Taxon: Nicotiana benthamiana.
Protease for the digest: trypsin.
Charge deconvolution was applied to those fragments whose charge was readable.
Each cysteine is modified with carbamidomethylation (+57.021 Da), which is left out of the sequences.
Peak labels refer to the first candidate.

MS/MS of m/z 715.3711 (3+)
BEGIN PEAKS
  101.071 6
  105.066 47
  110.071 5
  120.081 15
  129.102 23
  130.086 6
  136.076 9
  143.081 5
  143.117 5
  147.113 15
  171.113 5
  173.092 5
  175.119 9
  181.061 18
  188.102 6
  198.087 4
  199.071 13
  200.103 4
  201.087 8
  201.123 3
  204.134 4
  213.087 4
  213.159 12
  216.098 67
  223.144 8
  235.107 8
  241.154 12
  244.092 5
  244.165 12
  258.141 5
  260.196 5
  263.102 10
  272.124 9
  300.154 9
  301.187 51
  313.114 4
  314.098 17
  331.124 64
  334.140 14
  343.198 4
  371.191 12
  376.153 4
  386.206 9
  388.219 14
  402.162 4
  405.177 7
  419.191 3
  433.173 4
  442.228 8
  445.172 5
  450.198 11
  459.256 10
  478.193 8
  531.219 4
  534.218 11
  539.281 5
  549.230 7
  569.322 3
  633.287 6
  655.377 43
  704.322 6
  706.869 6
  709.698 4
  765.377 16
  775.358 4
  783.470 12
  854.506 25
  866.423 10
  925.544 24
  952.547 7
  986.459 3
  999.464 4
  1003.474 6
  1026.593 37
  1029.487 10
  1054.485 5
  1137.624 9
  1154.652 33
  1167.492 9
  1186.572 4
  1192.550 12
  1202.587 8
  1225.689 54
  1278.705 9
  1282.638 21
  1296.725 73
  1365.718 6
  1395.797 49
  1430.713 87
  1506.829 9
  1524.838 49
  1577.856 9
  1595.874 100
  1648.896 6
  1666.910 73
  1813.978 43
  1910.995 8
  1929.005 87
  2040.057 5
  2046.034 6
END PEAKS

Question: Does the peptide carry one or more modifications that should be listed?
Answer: No, there is none to report.

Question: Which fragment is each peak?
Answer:
y1 +K: 147.113
y2 +G: 204.134
y3 +P: 301.187
y4 +S: 388.219
y5 +A: 459.256
y7 +PV: 655.377
y8 +K: 783.470
y9 +A: 854.506
y10 +A: 925.544
y11 +T: 1026.593
y12 +Q: 1154.652
y13 +A: 1225.689
y14 +A: 1296.725
y15 +V: 1395.797
y16 +E: 1524.838
y17 +A: 1595.874
y18 +A: 1666.910
y19 +F: 1813.978
y20 +D: 1929.005
b2 +SQ: 216.098
b3 +D: 331.124
b4 +F: 478.193
b5 +A: 549.230
y1-H2O: 129.102
y1-NH3: 130.086
y4-NH3: 371.191
y5-NH3: 442.228
y12-NH3: 1137.624
y12-NH3++: 569.322
y14-H2O: 1278.705
y16-H2O: 1506.829
y17-H2O: 1577.856
y18-H2O: 1648.896
y20-H2O: 1910.995
b2-H2O: 198.087
b2-NH3: 199.071
b3-H2O: 313.114
b3-NH3: 314.098
b5-H2O: 531.219
a2: 188.102
a4: 450.198
precursor-NH3+++: 709.698
AA internal: 143.081
VA-CO internal: 143.117
VA internal: 171.113
TA internal: 173.092
AQ internal: 200.103
AE internal: 201.087
DF-CO internal: 235.107
QD internal: 244.092
DF internal: 263.102
AAE internal: 272.124
AEV internal: 300.154
DFA internal: 334.140
DFAA internal: 405.177
FAAE internal: 419.191
immonium Q: 101.071
immonium F: 120.081

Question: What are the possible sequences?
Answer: SQDFAAEVAAQTAAKPVASPGK (99%)

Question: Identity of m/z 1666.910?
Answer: The peak at m/z 1666.910 is the ion y18, which here means the last 18 residues (AAEVAAQTAAKPVASPGK), charge 1+.

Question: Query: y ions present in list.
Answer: y1, y2, y3, y4, y5, y7, y8, y9, y10, y11, y12, y13, y14, y15, y16, y17, y18, y19 and y20.

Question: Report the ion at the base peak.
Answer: m/z: 1595.874 | Ion: y17 | Description: the last 17 residues (AEVAAQTAAKPVASPGK), charge 1+

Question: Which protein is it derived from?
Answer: Elongation factor Ts, mitochondrial (LOC104245598, A0A1U7Y8T5, Nicotiana sylvestris), residues 792 to 813; it is shared, with other genes numbering 3.